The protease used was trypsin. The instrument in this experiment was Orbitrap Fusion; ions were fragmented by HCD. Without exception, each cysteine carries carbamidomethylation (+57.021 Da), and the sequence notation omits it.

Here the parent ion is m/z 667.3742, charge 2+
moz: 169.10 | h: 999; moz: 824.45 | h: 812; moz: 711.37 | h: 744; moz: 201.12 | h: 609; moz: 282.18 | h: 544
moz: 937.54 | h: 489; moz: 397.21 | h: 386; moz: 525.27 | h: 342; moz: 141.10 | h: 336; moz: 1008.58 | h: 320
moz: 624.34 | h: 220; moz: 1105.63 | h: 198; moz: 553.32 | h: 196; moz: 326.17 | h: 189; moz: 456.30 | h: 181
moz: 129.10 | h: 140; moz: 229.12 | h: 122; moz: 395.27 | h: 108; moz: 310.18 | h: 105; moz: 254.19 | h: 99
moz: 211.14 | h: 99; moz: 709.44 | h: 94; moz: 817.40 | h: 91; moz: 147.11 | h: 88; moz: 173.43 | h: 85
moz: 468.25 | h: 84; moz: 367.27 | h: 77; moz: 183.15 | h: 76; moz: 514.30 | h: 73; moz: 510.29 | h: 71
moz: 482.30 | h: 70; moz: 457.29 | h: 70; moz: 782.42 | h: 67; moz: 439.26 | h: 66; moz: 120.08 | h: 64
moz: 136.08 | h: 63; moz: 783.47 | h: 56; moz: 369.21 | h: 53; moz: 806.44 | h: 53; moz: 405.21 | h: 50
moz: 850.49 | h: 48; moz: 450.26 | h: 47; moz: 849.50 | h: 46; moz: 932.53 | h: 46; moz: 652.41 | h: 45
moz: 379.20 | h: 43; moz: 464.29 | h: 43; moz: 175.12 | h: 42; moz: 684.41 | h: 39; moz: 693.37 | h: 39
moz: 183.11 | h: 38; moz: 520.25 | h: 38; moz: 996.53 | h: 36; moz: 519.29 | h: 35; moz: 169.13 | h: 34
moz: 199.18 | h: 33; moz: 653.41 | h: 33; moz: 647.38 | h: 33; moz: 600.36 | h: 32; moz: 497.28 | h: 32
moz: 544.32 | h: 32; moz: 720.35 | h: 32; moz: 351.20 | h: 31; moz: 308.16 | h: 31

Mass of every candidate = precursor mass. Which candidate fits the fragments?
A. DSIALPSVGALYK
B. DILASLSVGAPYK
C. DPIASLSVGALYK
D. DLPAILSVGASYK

D, DLPAILSVGASYK.

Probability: 0.99
Peak annotations: y(1)-H2O (129.10), immonium Y (136.08), internal PA-CO (141.10), y(1) (147.11), internal PA (169.10), internal LP-CO (183.15), a(2) (201.12), internal LP (211.14), b(2) (229.12), internal LPA (282.18), b(3)-H2O (308.16), y(2) (310.18), b(3) (326.17), a(4) (369.21), b(4)-H2O (379.20), internal LPAI (395.27), b(4) (397.21), y(4) (468.25), a(5) (482.30), b(5) (510.29), y(5) (525.27), y(11)-H2O(2+) (544.32), y(11)(2+) (553.32), y(6) (624.34), y(7)-H2O (693.37), y(7) (711.37), y(8)-H2O (806.44), y(8) (824.45), b(10) (937.54), y(10) (1008.58), y(11) (1105.63)